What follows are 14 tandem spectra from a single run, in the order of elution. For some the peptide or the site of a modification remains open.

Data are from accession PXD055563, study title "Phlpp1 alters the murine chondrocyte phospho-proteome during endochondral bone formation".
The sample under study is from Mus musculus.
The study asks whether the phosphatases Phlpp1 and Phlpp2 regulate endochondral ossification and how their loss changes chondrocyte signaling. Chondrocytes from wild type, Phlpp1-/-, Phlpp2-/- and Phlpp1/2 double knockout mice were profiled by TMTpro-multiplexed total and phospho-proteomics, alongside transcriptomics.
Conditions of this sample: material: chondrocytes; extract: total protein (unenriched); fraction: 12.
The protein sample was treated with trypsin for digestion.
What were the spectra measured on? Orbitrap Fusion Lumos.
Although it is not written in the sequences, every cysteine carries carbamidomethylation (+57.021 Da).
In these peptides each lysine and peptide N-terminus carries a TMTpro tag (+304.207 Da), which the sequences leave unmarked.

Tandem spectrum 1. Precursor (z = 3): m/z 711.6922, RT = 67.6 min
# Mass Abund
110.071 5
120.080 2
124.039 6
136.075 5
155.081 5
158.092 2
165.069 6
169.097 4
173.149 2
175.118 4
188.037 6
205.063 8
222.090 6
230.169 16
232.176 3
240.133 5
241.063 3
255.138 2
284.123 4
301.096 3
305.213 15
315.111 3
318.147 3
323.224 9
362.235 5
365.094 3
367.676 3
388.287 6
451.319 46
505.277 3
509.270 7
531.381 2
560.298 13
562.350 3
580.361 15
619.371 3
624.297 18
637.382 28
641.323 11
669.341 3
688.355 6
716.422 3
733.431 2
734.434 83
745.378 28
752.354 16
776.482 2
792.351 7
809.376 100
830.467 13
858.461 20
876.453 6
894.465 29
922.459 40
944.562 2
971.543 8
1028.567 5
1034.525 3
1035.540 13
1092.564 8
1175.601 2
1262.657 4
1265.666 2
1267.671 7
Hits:
  GM(ox)DQGLLGM(ox)CPGEK (99%)
Explained intensity: 78% | Backbone bonds with an ion: 13 of 13 | Protein match: Peptidyl-prolyl cis-trans isomerase FKBP10 (Fkbp10, Q61576) | Precursor neutral mass: 2132.055 Da
Peak annotations: 155.081 is internal PG; 205.063 is internal GM(ox); 284.123 is internal PGE; 305.213 is intact tag; 315.111 is internal CPG; 318.147 is internal LGM(ox); 362.235 is b1; 365.094 is internal GM(ox)C; 451.319 is y1; 509.270 is b2; 560.298 is b3-CH4SO; 562.350 is y2-H2O; 580.361 is y2; 619.371 is y3-H2O; 624.297 is b3; 637.382 is y3; 688.355 is b4-CH4SO; 716.422 is y4-H2O; 734.434 is y4; 745.378 is b5-CH4SO; 752.354 is b4; 792.351 is b5-NH3; 809.376 is b5; 858.461 is b6-CH4SO; 876.453 is y5-H2O; 894.465 is y5; 922.459 is b6; 971.543 is b7-CH4SO; 1028.567 is b8-CH4SO; 1034.525 is y7-CH4SO; 1035.540 is b7; 1092.564 is b8; 1175.601 is b9-CH4SO

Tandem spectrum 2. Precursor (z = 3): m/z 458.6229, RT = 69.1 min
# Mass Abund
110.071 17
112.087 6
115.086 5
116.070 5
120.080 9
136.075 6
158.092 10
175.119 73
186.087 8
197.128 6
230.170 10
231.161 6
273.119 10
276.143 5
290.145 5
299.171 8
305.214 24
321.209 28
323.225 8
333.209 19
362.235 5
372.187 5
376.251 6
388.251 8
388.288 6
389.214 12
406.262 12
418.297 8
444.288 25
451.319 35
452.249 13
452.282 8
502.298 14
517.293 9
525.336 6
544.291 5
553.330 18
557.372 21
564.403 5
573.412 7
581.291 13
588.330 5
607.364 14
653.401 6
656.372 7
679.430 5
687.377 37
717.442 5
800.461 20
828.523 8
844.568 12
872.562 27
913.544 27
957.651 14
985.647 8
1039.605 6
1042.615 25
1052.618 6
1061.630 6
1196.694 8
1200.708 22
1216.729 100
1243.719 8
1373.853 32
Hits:
  RLLGQIVDR (99%)
Explained intensity: 41% | Backbone bonds with an ion: 7 of 8 | Protein match: Far upstream element (FUSE) binding protein 3 (Fubp3, Q3TIX6) | Precursor neutral mass: 1372.847 Da
Peak annotations: 112.087 is R-NH3 immonium; 158.092 is y1-NH3; 175.119 is y1; 231.161 is b1²⁺; 273.119 is y2-NH3; 290.145 is y2; 299.171 is internal LGQ; 305.214 is intact tag; 372.187 is y3-NH3; 389.214 is y3; 502.298 is y4; 557.372 is b2-NH3; 687.377 is y6; 800.461 is y7; 844.568 is a5; 872.562 is b5; 913.544 is y8; 957.651 is a6; 985.647 is b6; 1373.853 is parent

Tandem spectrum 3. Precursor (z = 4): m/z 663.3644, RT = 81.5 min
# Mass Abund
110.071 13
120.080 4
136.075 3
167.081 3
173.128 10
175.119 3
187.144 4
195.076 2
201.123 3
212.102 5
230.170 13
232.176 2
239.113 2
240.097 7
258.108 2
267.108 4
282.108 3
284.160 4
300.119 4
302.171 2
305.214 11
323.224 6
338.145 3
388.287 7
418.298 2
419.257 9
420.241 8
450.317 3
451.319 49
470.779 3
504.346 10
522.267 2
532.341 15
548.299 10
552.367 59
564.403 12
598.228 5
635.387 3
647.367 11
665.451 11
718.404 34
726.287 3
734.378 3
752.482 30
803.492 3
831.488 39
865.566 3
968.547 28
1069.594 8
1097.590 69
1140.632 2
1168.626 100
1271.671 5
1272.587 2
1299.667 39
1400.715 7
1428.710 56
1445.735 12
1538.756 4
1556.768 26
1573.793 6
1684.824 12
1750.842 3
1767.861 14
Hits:
  DQVAIHEAMEQQTISITK (99%)
Explained intensity: 82% | Backbone bonds with an ion: 17 of 17 | Protein match: DNA replication licensing factor MCM6 (Mcm6, P97311) | Precursor neutral mass: 2649.428 Da
Peak annotations: 110.071 is H immonium; 173.128 is internal IS-CO; 201.123 is internal IS; 239.113 is internal HE-CO; 240.097 is internal EQ-H2O; 258.108 is internal EQ; 267.108 is internal HE; 284.160 is internal TIS-H2O; 302.171 is internal TIS; 305.214 is intact tag; 338.145 is internal HEA; 420.241 is b1; 451.319 is y1; 548.299 is b2; 552.367 is y2; 647.367 is b3; 665.451 is y3; 718.404 is b4; 752.482 is y4; 803.492 is a5; 831.488 is b5; 865.566 is y5; 968.547 is b6; 1069.594 is a7; 1097.590 is b7; 1140.632 is a8; 1168.626 is b8; 1271.671 is a9; 1299.667 is b9; 1400.715 is a10; 1428.710 is b10; 1538.756 is b11-H2O; 1556.768 is b11; 1684.824 is b12; 1767.861 is b13-H2O

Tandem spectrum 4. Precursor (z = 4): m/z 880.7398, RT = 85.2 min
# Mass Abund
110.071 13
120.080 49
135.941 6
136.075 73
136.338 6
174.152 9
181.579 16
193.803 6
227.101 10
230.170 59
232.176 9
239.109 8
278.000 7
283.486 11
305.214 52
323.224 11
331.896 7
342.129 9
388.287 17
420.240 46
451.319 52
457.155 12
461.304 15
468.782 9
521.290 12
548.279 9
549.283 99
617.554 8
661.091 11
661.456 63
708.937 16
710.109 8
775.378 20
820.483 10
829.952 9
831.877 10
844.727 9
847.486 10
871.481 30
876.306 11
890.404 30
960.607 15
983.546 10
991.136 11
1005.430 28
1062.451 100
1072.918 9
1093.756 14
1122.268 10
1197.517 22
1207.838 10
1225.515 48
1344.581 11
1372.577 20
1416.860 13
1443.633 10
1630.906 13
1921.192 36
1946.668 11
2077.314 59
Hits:
  DEPEDDGYFAPPKEDIKPLK (99%)
Explained intensity: 66% | Backbone bonds with an ion: 12 of 19 | Protein match: DNA topoisomerase 1 (Top1, Q04750) | Precursor neutral mass: 3518.930 Da
Peak annotations: 120.080 is F immonium; 136.075 is Y immonium; 227.101 is internal EP; 305.214 is intact tag; 342.129 is internal PED; 420.240 is b1; 451.319 is y1; 457.155 is internal PEDD; 521.290 is a2; 549.283 is b2; 661.456 is y3; 775.378 is b4; 871.481 is internal PPKED; 890.404 is b5; 1005.430 is b6; 1062.451 is b7; 1093.756 is y4; 1197.517 is a8; 1225.515 is b8; 1344.581 is a9; 1372.577 is b9; 1443.633 is b10; 2077.314 is y10

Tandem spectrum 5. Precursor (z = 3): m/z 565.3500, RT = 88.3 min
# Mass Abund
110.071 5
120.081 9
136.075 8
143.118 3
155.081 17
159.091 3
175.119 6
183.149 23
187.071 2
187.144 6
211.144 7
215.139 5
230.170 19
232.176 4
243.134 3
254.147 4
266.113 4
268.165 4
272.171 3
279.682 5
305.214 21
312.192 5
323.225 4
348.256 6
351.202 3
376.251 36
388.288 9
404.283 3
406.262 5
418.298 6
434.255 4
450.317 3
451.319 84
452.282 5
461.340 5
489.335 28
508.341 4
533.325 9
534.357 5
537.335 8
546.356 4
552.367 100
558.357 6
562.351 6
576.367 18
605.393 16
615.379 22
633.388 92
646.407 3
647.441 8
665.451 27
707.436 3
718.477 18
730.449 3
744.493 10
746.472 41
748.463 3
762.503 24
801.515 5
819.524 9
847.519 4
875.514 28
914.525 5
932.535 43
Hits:
  AISGLEGPLTK (99%)
Explained intensity: 82% | Backbone bonds with an ion: 10 of 10 | Protein match: RNA-binding protein 27 (Rbm27, Q5SFM8) | Precursor neutral mass: 1693.028 Da
Peak annotations: 155.081 is internal GP; 183.149 is internal PL-CO; 187.071 is internal EG; 187.144 is internal LT-CO; 211.144 is internal PL; 215.139 is internal LT; 243.134 is internal LE; 268.165 is internal GPL; 305.214 is intact tag; 312.192 is internal PLT; 348.256 is a1; 376.251 is b1; 451.319 is y1; 461.340 is a2; 489.335 is b2; 534.357 is y2-H2O; 552.367 is y2; 558.357 is b3-H2O; 576.367 is b3; 605.393 is a4; 615.379 is b4-H2O; 633.388 is b4; 647.441 is y3-H2O; 665.451 is y3; 718.477 is a5; 744.493 is y4-H2O; 746.472 is b5; 762.503 is y4; 801.515 is y5-H2O; 819.524 is y5; 847.519 is parent²⁺; 875.514 is b6; 914.525 is b7-H2O; 932.535 is b7

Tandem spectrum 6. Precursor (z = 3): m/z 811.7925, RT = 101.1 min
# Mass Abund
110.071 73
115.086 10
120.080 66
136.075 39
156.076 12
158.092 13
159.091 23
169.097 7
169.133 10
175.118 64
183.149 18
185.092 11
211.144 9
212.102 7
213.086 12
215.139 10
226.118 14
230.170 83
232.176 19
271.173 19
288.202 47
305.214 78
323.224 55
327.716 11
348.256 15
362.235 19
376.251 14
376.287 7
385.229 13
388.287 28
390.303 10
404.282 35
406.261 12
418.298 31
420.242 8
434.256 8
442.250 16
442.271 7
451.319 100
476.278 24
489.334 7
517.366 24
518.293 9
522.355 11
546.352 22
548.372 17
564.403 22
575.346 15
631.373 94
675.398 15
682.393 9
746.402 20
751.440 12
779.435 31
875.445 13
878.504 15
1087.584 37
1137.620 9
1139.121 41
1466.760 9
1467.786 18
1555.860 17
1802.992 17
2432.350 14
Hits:
  GNVGFVFTKEDLTEIR (99%)
Explained intensity: 37% | Backbone bonds with an ion: 11 of 15 | Protein match: Large ribosomal subunit protein uL10 (Rplp0, P14869) | Precursor neutral mass: 2432.356 Da
Peak annotations: 120.080 is F immonium; 158.092 is y1-NH3; 175.118 is y1; 271.173 is y2-NH3; 288.202 is y2; 305.214 is intact tag; 362.235 is b1; 476.278 is b2; 518.293 is y4; 575.346 is b3; 631.373 is y5; 746.402 is y6; 751.440 is a5; 779.435 is b5; 875.445 is y7; 878.504 is b6; 1555.860 is y10; 1802.992 is b11

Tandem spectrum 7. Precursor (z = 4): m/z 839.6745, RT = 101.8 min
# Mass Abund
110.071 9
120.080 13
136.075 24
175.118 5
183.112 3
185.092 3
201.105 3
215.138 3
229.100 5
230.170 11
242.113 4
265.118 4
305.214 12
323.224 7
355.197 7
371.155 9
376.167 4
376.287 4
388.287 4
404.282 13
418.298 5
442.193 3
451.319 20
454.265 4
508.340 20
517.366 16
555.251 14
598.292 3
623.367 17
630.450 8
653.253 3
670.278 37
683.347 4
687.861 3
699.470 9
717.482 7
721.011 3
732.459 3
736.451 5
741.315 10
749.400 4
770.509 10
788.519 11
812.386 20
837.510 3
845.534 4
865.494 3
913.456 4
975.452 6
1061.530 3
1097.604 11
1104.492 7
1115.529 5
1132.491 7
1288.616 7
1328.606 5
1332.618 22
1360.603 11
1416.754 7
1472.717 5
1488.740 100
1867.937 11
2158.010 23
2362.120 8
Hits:
  RGFGFVEFEDPRDADDAVYELDGK (90%)
Explained intensity: 49% | Backbone bonds with an ion: 8 of 23 | Protein match: Serine/arginine-rich splicing factor 5 (Srsf5, O35326) | Precursor neutral mass: 3354.669 Da
Peak annotations: 120.080 is F immonium; 136.075 is Y immonium; 305.214 is intact tag; 451.319 is y1; 508.340 is y2; 555.251 is internal PRDAD; 623.367 is y3; 670.278 is internal PRDADD; 736.451 is y4; 865.494 is y5; 1097.604 is b7; 1488.740 is b10; 1867.937 is y14; 2158.010 is b16

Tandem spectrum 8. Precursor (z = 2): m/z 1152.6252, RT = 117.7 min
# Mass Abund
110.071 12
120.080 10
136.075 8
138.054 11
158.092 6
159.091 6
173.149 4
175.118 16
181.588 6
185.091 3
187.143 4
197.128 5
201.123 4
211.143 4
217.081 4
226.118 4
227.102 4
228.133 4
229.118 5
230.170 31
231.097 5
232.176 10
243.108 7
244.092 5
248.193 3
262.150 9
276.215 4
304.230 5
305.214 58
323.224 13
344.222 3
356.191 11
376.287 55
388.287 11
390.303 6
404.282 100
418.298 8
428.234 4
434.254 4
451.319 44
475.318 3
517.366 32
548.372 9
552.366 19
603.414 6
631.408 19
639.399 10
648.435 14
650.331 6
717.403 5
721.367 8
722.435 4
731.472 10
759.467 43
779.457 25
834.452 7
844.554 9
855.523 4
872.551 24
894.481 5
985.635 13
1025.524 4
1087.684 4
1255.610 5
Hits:
  VINQILTEM(ox)DGMSTK (70%)
  VINQILTEMDGM(ox)STK (30%)
Protein match: Transitional endoplasmic reticulum ATPase (Vcp, Q01853) | Precursor neutral mass: 2303.236 Da
Peak annotations, taking the likeliest candidate: 228.133 is internal IN; 231.097 is internal TE; 243.108 is internal NQ; 305.214 is intact tag; 356.191 is internal INQ; 376.287 is a1; 404.282 is b1; 451.319 is y1; 517.366 is b2; 552.366 is y2; 603.414 is a3; 631.408 is b3; 639.399 is y3; 731.472 is a4; 759.467 is b4; 844.554 is a5; 855.523 is b5-NH3; 872.551 is b5; 985.635 is b6; 1025.524 is y7-CH4SO; 1255.610 is y9-CH4SO

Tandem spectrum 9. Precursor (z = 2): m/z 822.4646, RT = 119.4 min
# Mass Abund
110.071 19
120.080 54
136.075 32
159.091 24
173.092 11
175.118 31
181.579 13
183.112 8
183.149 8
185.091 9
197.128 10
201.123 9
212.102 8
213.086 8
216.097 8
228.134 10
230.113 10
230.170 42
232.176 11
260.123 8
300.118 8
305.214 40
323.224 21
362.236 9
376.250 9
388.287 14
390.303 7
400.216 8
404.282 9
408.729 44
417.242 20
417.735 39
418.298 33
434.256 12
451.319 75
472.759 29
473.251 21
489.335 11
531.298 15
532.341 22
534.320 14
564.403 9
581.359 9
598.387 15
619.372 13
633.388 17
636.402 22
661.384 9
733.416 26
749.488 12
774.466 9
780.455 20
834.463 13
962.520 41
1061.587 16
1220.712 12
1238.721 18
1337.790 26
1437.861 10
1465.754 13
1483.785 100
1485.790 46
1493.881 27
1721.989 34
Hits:
  GTAVFWYNLLR (98%)
Explained intensity: 19% | Backbone bonds with an ion: 5 of 10 | Protein match: Prolyl 4-hydroxylase subunit alpha-2 (P4ha2, Q60716) | Precursor neutral mass: 1642.915 Da
Peak annotations: 120.080 is F immonium; 136.075 is Y immonium; 159.091 is W immonium; 175.118 is y1; 305.214 is intact tag; 362.236 is b1; 534.320 is b3; 633.388 is b4; 780.455 is b5

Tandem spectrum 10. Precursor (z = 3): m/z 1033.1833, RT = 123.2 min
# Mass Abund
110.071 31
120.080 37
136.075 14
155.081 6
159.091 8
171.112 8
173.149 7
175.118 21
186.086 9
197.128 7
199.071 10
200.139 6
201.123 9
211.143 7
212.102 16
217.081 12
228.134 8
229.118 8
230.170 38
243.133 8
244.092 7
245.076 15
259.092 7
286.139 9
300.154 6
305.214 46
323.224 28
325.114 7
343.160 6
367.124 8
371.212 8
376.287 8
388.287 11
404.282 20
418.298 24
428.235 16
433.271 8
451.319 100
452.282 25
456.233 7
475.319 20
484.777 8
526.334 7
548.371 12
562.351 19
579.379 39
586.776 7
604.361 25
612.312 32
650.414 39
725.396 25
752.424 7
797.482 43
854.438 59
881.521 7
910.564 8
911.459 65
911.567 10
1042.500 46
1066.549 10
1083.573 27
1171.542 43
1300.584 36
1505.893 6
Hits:
  FCLEGMEESGSEGLDELIFAQK (99%)
Explained intensity: 62% | Backbone bonds with an ion: 13 of 21 | Protein match: Cytosolic non-specific dipeptidase (Cndp2, Q9D1A2) | Precursor neutral mass: 3096.528 Da
Peak annotations: 120.080 is F immonium; 171.112 is internal GL; 199.071 is internal ES-H2O; 201.123 is internal LD-CO; 217.081 is internal ES; 229.118 is internal LD; 243.133 is internal LE; 245.076 is internal DE; 259.092 is internal EE; 286.139 is internal GLD; 300.154 is internal LEG; 305.214 is intact tag; 451.319 is y1; 452.282 is b1; 562.351 is y2-NH3; 579.379 is y2; 612.312 is b2; 650.414 is y3; 725.396 is b3; 797.482 is y4; 854.438 is b4; 910.564 is y5; 911.459 is b5; 911.567 is y5 M+1; 1042.500 is b6; 1171.542 is b7; 1300.584 is b8

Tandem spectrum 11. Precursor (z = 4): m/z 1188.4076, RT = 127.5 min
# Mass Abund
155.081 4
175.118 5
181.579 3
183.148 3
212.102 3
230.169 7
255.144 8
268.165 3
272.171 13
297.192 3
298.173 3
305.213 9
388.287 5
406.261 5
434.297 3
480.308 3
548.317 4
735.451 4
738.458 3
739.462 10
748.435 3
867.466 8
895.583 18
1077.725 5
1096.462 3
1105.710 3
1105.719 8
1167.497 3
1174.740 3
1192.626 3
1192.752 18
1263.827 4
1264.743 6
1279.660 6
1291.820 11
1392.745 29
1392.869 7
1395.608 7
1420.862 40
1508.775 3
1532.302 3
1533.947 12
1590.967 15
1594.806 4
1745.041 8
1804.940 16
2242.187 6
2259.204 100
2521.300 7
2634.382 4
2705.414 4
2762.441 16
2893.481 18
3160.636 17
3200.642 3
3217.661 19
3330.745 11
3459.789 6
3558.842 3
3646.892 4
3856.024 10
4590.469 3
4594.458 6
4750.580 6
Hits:
  TGKPLSVELGPGIMGAIFDGIQRPLSDISSQTQSIYIPR (99%)
Explained intensity: 84% | Backbone bonds with an ion: 25 of 38 | Protein match: V-type proton ATPase catalytic subunit A (Atp6v1a, P50516) | Precursor neutral mass: 4749.601 Da
Peak annotations: 155.081 is internal GP; 175.118 is y1; 212.102 is internal GPG; 255.144 is y2-NH3; 268.165 is internal LGP; 272.171 is y2; 298.173 is internal PLS; 305.213 is intact tag; 406.261 is b1; 548.317 is y4; 748.435 is y6; 895.583 is b3; 1077.725 is a5; 1105.719 is b5; 1174.740 is b6-H2O; 1192.626 is y10; 1192.752 is b6; 1263.827 is a7; 1279.660 is y11; 1291.820 is b7; 1392.745 is y12; 1392.869 is a8; 1420.862 is b8; 1532.302 is y28²⁺; 1533.947 is b9; 1590.967 is b10; 1594.806 is y14; 1745.041 is b12; 1804.940 is y16; 2242.187 is y20-NH3; 2259.204 is y20; 2521.300 is y22; 2634.382 is y23; 2705.414 is y24; 2762.441 is y25; 2893.481 is y26; 3160.636 is y29; 3200.642 is y30-NH3; 3217.661 is y30; 3330.745 is y31; 3459.789 is y32; 3558.842 is y33; 3856.024 is y36; 4750.580 is parent

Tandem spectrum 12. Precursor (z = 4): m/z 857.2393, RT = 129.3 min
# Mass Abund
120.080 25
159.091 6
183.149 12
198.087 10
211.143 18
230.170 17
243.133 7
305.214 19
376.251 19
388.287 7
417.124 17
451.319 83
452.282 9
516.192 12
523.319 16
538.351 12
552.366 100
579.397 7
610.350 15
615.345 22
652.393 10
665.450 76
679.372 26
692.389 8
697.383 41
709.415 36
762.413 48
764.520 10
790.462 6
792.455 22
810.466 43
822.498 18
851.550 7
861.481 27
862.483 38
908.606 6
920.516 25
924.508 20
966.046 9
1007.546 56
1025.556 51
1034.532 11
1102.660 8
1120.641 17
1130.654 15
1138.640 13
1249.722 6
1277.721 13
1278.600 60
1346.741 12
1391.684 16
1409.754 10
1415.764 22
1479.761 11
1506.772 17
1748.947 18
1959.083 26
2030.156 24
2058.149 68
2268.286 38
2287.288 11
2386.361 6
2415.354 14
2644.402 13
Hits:
  AFSSLNTLPEDLRPIVPLFCSVLTK (99%)
Explained intensity: 60% | Backbone bonds with an ion: 19 of 24 | Protein match: Presequence protease, mitochondrial (Pitrm1, Q8K411) | Precursor neutral mass: 3424.928 Da
Peak annotations: 120.080 is F immonium; 183.149 is internal LP-CO; 211.143 is internal LP; 305.214 is intact tag; 376.251 is b1; 451.319 is y1; 523.319 is b2; 552.366 is y2; 610.350 is b3; 665.450 is y3; 679.372 is b4-H2O; 697.383 is b4; 764.520 is y4; 792.455 is b5-H2O; 810.466 is b5; 851.550 is y5; 924.508 is b6; 1007.546 is b7-H2O; 1025.556 is b7; 1138.640 is b8; 1479.761 is b11; 1748.947 is b13; 1959.083 is b15; 2030.156 is a16; 2058.149 is b16; 2268.286 is b18; 2415.354 is b19; 2644.402 is b21-H2O
Looks chimeric with: FYFVGDEDLLEIIGNSK (3+, m/z 856.47): 538.351 is y2; 615.345 is b2; 652.393 is y3; 709.415 is y4; 762.413 is b3; 822.498 is y5; 861.481 is b4

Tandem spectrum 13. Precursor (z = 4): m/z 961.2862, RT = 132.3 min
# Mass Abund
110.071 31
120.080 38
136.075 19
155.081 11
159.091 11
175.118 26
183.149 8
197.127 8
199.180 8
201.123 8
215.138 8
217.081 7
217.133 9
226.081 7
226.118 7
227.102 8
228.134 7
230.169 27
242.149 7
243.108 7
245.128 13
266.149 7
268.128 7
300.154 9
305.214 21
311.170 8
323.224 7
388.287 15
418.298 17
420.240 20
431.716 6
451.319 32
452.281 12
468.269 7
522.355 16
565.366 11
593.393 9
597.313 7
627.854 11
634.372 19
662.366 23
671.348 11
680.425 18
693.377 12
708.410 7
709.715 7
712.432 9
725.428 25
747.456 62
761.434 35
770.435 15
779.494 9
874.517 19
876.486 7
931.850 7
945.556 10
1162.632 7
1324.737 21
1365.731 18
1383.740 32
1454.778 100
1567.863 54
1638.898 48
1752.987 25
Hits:
  DTLLPVSHSEALALMNQNLDLLEGAIVSAAK (90%)
Explained intensity: 51% | Backbone bonds with an ion: 13 of 30 | Protein match: Pantetheinase (Vnn1, Q9Z0K8) | Precursor neutral mass: 3841.116 Da
Peak annotations: 110.071 is H immonium; 197.127 is internal PV; 215.138 is internal TL; 217.081 is internal SE; 228.134 is internal NL; 242.149 is internal GAI; 243.108 is internal NQ; 300.154 is internal LEG; 305.214 is intact tag; 420.240 is b1; 451.319 is y1; 522.355 is y2; 593.393 is y3; 627.854 is b9²⁺; 634.372 is b3; 680.425 is y4; 747.456 is b4; 779.494 is y5; 1365.731 is b10-H2O; 1383.740 is b10; 1454.778 is b11; 1567.863 is b12; 1638.898 is b13

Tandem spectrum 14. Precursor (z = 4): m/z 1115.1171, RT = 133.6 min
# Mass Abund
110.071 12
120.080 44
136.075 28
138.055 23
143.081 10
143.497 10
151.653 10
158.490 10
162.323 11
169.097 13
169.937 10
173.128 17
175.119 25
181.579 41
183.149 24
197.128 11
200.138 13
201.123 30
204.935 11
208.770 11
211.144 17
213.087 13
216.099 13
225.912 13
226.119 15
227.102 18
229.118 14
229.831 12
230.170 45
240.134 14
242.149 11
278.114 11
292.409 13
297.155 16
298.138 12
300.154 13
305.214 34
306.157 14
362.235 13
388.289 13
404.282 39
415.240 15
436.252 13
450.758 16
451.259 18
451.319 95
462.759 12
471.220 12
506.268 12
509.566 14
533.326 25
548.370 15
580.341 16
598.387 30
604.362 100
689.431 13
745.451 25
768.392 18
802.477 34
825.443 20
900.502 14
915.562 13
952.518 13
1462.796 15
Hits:
  VEAPQALSENVLFGMGNPLLDISAVVDKDFLDK (60%)
Precursor neutral mass: 4456.439 Da
Peak annotations: 120.080 is F immonium; 297.155 is internal APQ; 298.138 is internal EAP; 305.214 is intact tag; 404.282 is b1; 451.319 is y1; 533.326 is b2; 604.362 is b3; 900.502 is b6